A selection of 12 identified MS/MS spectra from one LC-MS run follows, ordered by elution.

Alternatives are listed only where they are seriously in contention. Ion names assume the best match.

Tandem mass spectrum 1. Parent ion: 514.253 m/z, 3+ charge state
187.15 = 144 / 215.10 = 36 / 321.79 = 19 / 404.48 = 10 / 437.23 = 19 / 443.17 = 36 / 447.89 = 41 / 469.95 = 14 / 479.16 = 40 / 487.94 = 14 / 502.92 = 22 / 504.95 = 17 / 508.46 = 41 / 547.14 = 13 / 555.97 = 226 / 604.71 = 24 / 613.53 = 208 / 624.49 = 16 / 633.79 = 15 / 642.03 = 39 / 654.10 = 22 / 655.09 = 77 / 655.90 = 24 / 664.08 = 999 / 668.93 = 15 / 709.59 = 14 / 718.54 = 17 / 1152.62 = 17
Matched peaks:
447.89  y7 2+
555.97  y9 2+ +SE
613.53  y10 2+ +D
664.08  y11 2+ +T
443.17  y11 3+
215.10  b2 +DV
655.09  y11-H2O 2+
187.15  a2
508.46  precursor-H2O 3+
Likeliest peptide: DVTDSENRAHQLR (confidence 0.90)
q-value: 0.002; Residues whose order the peaks leave open: D1-V2, S5-E6, N7-R13

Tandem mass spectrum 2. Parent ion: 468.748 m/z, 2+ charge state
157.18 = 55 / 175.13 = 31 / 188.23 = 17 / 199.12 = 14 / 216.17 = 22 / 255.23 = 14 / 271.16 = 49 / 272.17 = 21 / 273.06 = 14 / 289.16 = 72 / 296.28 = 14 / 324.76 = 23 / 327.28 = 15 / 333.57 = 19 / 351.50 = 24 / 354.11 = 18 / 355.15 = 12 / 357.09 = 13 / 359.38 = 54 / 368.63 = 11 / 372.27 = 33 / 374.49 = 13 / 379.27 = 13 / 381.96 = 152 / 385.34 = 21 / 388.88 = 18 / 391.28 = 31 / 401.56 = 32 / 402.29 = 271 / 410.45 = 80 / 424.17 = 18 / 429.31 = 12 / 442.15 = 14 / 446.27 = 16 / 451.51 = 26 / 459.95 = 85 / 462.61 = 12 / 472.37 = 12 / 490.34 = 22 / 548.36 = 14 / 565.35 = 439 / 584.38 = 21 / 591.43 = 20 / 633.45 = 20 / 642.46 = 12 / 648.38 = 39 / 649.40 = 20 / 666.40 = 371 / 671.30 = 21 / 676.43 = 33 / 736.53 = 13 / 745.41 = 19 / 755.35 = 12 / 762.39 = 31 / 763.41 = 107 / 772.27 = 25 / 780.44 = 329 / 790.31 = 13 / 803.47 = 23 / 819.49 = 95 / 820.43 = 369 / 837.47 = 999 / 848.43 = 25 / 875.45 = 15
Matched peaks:
175.13  y1 +R
289.16  y2 +N
402.29  y3 +I
565.35  y4 +Y
666.40  y5 +T
780.44  y6 +N
837.47  y7 +G
372.27  b4
385.34  y3-NH3
763.41  y6-NH3
381.96  y6-H2O 2+
819.49  y7-H2O
820.43  y7-NH3
410.45  y7-H2O 2+
459.95  precursor-H2O 2+
Likeliest peptide: VGNTYINR (confidence 0.99)
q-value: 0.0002; Residues whose order the peaks leave open: none

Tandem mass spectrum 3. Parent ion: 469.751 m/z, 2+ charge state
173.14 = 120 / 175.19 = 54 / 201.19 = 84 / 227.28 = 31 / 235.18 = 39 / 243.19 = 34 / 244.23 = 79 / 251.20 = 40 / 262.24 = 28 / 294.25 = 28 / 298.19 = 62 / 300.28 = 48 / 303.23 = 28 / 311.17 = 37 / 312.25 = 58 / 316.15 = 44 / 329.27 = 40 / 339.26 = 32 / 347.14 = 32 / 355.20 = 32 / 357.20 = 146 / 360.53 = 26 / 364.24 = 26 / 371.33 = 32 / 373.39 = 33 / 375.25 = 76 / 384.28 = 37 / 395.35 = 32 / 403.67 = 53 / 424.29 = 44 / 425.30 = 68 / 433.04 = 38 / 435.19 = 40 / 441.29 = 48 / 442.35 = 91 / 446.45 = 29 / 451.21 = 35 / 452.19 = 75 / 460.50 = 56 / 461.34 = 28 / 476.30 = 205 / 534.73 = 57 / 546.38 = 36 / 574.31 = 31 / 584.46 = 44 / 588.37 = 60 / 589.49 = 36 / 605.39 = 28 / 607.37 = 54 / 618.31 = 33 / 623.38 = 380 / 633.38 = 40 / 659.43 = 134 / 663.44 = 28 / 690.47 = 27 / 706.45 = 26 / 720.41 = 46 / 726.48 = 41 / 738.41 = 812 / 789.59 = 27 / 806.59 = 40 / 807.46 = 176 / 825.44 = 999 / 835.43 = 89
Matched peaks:
175.19  y1 +R
262.24  y2 +S
375.25  y3 +L
476.30  y4 +T
623.38  y5 +F
738.41  y6 +D
825.44  y7 +S
201.19  b2 +LS
316.15  b3 +D
357.20  y3-H2O
605.39  y5-H2O
720.41  y6-H2O
807.46  y7-H2O
298.19  b3-H2O
659.43  b6-H2O
173.14  a2
Likeliest peptide: LSDFTLSR (confidence 0.99)
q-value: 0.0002; Residues whose order the peaks leave open: none

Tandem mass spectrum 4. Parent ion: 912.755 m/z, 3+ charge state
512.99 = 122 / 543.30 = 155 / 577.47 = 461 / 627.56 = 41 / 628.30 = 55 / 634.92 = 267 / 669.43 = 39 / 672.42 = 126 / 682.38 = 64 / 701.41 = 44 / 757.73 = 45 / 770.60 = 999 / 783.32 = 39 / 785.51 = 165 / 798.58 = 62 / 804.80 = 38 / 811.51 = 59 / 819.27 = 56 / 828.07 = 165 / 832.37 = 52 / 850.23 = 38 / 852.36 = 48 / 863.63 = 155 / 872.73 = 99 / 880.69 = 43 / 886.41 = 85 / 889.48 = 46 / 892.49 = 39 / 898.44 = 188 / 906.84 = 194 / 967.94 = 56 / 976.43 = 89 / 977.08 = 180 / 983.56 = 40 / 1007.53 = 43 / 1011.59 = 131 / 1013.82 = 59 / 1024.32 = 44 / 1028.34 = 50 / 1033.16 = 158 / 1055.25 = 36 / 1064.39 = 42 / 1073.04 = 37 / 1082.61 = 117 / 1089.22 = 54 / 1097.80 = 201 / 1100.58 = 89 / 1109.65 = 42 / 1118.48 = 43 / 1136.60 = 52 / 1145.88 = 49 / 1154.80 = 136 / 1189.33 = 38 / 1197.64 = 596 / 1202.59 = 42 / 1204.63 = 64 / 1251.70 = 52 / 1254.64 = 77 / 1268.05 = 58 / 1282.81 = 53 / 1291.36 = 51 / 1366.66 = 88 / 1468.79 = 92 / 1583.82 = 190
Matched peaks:
682.38  y5
811.51  y6 +E
512.99  y8 2+ +GR
577.47  y9 2+ +E
634.92  y10 2+ +D
770.60  y13 2+ +GVD
828.07  y14 2+ +D
863.63  y15 2+ +A
976.43  y17 2+ +PE
1033.16  y18 2+ +L
1097.80  y19 2+ +E
1204.63  y21 2+ +VD
1282.81  y22 2+ +R
543.30  b5
672.42  b6 +E
785.51  b7 +L
1011.59  b9 +PE
1082.61  b10 +A
1197.64  b11 +D
1254.64  b12 +G
1468.79  b14 +VD
1583.82  b15 +D
1109.65  b20 2+
1202.59  b21 2+ +W
1007.53  y8-NH3
1136.60  y9-NH3
1251.70  y10-NH3
1366.66  y11-NH3
1100.58  b20-H2O 2+
983.56  a9
906.84  precursor-H2O 3+
Likeliest peptide: ATRVDELPEADGVDDEGREYWTGR (confidence 0.99)
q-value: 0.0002; Residues whose order the peaks leave open: A1-T2, V4-D5, P8-E9, V13-D14, G17-R18, T22-R24

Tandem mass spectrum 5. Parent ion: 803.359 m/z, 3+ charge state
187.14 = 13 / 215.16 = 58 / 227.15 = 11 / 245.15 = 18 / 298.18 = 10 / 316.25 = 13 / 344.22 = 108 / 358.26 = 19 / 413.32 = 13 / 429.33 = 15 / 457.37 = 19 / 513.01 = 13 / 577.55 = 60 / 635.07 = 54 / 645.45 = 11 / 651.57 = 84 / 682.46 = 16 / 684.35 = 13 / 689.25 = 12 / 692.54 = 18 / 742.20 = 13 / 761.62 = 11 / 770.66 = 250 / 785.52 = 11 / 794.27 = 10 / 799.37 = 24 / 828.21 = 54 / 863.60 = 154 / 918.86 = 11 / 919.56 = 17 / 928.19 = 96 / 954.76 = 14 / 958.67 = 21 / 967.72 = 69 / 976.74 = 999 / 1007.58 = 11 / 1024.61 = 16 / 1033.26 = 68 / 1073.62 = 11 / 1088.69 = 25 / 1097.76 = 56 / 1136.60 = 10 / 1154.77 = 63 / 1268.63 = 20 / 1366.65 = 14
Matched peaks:
577.55  y9 2+
1268.63  y10 +D
635.07  y10 2+
828.21  y14 2+
863.60  y15 2+ +A
928.19  y16 2+ +E
976.74  y17 2+ +P
651.57  y17 3+
1033.26  y18 2+ +L
1097.76  y19 2+ +E
215.16  b2 +VD
344.22  b3 +E
457.37  b4 +L
799.37  b15 2+
1088.69  y19-H2O 2+
770.66  y13 2+ or y20 3+
Likeliest peptide: VDELPEADGVDDEGREYWTGR (confidence 0.99)
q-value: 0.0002; Residues whose order the peaks leave open: V1-D2, D8-D11, E13-R15, E16-R21

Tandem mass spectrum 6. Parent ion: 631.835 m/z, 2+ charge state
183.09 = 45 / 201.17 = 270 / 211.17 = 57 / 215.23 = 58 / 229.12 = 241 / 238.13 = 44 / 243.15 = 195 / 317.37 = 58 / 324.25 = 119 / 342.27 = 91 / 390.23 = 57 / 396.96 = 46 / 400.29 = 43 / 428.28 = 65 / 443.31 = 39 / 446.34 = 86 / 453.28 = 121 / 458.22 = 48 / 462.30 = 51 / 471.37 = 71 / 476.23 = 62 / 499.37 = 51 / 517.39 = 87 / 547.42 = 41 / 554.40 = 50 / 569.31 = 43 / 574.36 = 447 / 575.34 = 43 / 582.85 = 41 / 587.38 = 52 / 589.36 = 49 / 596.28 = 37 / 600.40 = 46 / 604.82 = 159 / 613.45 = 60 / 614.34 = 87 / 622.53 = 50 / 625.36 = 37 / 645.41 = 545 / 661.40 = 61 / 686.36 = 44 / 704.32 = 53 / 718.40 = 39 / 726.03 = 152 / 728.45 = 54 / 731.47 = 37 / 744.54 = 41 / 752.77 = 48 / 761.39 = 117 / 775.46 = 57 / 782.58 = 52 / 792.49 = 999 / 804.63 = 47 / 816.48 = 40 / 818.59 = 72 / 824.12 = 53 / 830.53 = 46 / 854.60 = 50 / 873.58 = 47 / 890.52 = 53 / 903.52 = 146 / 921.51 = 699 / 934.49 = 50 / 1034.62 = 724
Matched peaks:
317.37  y3 +VAK
446.34  y4 +E
517.39  y5 +A
574.36  y6 +G
645.41  y7 +A
792.49  y8 +F
921.51  y9 +E
1034.62  y10 +L
229.12  b2 +EV
342.27  b3 +L
471.37  b4 +E
428.28  y4-H2O
499.37  y5-H2O
775.46  y8-NH3
903.52  y9-H2O
211.17  b2-H2O
324.25  b3-H2O
453.28  b4-H2O
600.40  b5-H2O
728.45  b7-H2O
443.31  a4
661.40  a6
718.40  a7
201.17  a2 or y2-NH3
575.34  y6 M+1
Likeliest peptide: EVLEFAGAEVAK (confidence 0.99)
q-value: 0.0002; Residues whose order the peaks leave open: E1-V2, V10-K12

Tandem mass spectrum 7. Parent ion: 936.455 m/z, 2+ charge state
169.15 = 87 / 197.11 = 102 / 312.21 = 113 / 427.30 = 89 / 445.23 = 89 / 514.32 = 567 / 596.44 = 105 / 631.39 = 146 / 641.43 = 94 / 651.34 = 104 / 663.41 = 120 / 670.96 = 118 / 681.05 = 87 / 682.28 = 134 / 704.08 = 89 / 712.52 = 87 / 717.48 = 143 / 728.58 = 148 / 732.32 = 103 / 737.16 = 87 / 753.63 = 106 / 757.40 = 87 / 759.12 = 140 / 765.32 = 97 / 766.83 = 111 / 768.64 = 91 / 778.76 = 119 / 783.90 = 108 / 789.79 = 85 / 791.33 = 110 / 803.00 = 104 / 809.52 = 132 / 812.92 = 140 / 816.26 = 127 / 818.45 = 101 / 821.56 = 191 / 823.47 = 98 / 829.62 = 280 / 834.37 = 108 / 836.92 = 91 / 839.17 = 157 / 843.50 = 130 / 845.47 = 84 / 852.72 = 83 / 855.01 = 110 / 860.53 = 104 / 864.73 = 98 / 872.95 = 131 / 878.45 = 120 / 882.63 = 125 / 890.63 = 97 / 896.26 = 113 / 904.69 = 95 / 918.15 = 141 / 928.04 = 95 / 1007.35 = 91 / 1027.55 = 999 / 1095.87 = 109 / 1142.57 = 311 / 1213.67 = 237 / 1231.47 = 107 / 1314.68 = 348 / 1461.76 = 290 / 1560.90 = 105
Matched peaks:
514.32  y4
728.58  y6 +VD
843.50  y7 +D
1027.55  y9 +PS
1142.57  y10 +D
1213.67  y11 +A
1314.68  y12 +T
1461.76  y13 +F
1560.90  y14 +V
829.62  y15 2+ +P
312.21  b3 +DVP
845.47  b8
197.11  b2-H2O
641.43  b6-H2O
712.52  b7-H2O
631.39  a6
Likeliest peptide: DVPVFTADPSDVDPLER (confidence 0.99)
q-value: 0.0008; Residues whose order the peaks leave open: D1-V2, P9-S10, V12-D13, P14-R17

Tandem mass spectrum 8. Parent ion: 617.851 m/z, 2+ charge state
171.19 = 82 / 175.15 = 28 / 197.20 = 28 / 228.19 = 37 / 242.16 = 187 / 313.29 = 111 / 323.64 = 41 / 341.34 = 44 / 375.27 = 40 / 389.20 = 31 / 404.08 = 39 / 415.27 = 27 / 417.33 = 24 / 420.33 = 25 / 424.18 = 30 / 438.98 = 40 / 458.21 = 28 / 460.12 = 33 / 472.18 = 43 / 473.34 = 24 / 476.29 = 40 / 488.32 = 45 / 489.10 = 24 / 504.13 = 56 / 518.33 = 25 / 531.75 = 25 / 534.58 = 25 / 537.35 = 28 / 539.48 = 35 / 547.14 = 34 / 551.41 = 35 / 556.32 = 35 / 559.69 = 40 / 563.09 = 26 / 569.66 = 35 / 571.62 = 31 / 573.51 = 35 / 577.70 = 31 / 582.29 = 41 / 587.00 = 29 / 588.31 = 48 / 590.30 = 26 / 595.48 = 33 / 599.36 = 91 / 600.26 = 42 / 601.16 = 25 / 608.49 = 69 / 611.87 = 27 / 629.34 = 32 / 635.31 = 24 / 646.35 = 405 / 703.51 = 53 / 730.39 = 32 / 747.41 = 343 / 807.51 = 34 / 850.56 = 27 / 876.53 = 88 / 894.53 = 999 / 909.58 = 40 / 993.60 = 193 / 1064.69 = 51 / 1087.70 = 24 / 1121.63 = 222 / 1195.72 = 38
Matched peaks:
175.15  y1 +R
646.35  y5
747.41  y6 +T
894.53  y7 +F
993.60  y8 +V
1064.69  y9 +A
1121.63  y10 +G
171.19  b2 +IG
242.16  b3 +A
341.34  b4 +V
488.32  b5 +F
629.34  y5-NH3
730.39  y6-NH3
876.53  y7-H2O
313.29  a4
Likeliest peptide: IGAVFTPLNFR (confidence 0.99)
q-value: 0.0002; Residues whose order the peaks leave open: P7-F10

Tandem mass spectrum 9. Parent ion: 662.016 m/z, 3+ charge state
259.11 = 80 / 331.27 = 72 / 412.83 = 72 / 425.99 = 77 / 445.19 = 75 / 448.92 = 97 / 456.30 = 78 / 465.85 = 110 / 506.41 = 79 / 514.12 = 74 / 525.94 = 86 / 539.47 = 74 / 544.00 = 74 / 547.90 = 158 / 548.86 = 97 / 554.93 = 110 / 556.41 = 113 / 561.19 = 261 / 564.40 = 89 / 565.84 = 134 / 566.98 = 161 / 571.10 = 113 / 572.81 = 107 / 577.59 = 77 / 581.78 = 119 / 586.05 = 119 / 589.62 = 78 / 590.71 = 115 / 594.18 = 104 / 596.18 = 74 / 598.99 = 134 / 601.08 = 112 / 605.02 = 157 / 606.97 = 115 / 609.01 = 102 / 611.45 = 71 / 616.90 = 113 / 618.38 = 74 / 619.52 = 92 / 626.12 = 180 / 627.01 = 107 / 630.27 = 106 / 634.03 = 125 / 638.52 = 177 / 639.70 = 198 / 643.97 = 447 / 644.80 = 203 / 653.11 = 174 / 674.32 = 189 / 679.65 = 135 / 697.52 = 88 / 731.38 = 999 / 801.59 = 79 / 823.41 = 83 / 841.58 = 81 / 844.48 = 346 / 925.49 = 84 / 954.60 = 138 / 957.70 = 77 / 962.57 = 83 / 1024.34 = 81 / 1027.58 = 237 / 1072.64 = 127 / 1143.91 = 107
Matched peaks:
331.27  y3 +VGR
561.19  y5 +DD
674.32  y6 +L
731.38  y7 +G
844.48  y8 +L
957.70  y9 +L
1072.64  y10 +D
456.30  b5
841.58  b9
1027.58  b11 +AD
514.12  b11 2+
571.10  b12 2+ +L
598.99  y12-H2O 2+
823.41  b9-H2O
618.38  b13-H2O 2+
Likeliest peptide: ALEAATVNAADLLGLDDVGR (confidence 0.90)
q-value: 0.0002; Residues whose order the peaks leave open: A1-A5, T6-A9, V18-R20

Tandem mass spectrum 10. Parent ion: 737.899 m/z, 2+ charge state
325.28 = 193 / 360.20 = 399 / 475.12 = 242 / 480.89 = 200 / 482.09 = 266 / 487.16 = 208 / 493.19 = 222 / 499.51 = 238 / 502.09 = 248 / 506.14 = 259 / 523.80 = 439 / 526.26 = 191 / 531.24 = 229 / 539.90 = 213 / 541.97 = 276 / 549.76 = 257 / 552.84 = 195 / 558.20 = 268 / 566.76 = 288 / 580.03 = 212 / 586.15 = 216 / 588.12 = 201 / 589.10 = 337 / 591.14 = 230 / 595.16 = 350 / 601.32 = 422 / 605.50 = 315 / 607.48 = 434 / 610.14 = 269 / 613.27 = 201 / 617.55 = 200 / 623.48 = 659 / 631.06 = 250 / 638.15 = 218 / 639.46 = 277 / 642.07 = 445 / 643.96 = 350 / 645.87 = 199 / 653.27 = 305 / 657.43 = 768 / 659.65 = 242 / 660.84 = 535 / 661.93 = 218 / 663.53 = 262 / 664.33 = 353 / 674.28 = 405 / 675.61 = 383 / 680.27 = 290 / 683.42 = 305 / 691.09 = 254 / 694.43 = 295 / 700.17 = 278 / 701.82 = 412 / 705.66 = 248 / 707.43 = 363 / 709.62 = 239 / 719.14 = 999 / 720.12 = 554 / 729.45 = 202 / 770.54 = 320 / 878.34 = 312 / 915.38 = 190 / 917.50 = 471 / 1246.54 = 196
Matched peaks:
499.51  y5
657.43  y7 +GT
770.54  y8 +L
917.50  y9 +F
1246.54  y12 +TDL
558.20  b5
639.46  y7-H2O
Likeliest peptide: DITDLFLGTGLGPR (confidence 0.90)
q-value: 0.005; Residues whose order the peaks leave open: D1-I2, T3-L5, G8-T9, G10-R14

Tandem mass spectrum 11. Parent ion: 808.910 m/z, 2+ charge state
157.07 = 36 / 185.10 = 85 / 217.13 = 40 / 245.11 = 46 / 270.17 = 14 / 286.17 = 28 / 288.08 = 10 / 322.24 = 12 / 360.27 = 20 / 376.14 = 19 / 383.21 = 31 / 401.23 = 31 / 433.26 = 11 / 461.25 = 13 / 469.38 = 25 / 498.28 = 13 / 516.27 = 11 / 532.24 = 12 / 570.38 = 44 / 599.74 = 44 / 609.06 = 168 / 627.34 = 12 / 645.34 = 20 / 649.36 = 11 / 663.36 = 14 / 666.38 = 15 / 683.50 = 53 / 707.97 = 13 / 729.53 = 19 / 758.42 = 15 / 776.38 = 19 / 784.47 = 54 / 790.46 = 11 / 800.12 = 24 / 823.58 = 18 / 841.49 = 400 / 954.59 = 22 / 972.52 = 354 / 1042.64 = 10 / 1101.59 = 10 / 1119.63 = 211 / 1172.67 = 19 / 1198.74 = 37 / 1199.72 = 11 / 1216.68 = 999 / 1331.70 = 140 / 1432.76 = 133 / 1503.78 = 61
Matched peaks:
322.24  y2 +FR
469.38  y3 +F
570.38  y4 +T
683.50  y5 +L
784.47  y6 +T
841.49  y7 +G
972.52  y8 +M
1119.63  y9 +F
1216.68  y10 +P
609.06  y10 2+
1331.70  y11 +D
1432.76  y12 +T
1503.78  y13 +A
185.10  b2 +IA
286.17  b3 +T
401.23  b4 +D
498.28  b5 +P
645.34  b6 +F
776.38  b7 +M
954.59  y8-H2O
1101.59  y9-H2O
1198.74  y10-H2O
383.21  b4-H2O
627.34  b6-H2O
758.42  b7-H2O
800.12  precursor-H2O 2+
Likeliest peptide: IATDPFMGTLTFFR (confidence 0.99)
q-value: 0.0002; Residues whose order the peaks leave open: F13-R14

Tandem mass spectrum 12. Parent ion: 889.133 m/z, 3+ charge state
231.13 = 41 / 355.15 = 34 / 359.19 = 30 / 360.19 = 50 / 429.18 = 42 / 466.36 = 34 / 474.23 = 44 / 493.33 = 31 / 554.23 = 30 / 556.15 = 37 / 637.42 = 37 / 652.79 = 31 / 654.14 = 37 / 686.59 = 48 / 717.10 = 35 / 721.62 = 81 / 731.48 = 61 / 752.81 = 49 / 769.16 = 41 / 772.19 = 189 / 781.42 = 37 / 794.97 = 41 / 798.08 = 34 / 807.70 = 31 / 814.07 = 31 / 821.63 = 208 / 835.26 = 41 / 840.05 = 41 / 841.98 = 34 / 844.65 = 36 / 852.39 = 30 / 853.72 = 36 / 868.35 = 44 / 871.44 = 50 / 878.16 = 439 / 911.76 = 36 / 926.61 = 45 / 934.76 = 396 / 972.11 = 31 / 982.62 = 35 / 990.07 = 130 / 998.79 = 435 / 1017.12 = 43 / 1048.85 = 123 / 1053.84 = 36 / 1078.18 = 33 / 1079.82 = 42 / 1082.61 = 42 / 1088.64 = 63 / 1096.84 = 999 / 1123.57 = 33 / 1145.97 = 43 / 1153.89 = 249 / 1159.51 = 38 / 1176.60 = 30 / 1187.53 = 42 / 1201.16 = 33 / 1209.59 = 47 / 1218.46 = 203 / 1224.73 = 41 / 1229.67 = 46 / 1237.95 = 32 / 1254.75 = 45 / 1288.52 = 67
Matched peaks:
721.62  y13 2+
772.19  y14 2+ +T
821.63  y15 2+ +V
878.16  y16 2+ +L
934.76  y17 2+ +I
998.79  y18 2+ +Q
1096.84  y20 2+ +PV
1153.89  y21 2+ +N
1218.46  y22 2+ +E
231.13  b2 +TE
360.19  b3 +E
474.23  b4 +N
1123.57  b10
1224.73  b11 +T
1017.12  b19 2+
554.23  b5-NH3
781.42  b7-NH3
Likeliest peptide: TEENPVQILVTAVENAAPREETVR (confidence 0.90)
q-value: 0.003; Residues whose order the peaks leave open: T1-E2, P5-V6, A12-R19, E20-R24

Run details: Recorded for this sample: run type: fraction series; organism: Candidatus Nanohaloarchaeum antarcticus with Halorubrum lacusprofundi (enrichment co-culture); material: cells (whole cell protein extract); extract: SDS-PAGE gel slice, in-gel trypsin digest; fraction: gel slice 95-175 kDa. Enzyme used for proteolysis: trypsin. The experiment used Orbitrap Fusion Lumos as its mass spectrometer. The fragment scans are low resolution (about ±0.5 m/z).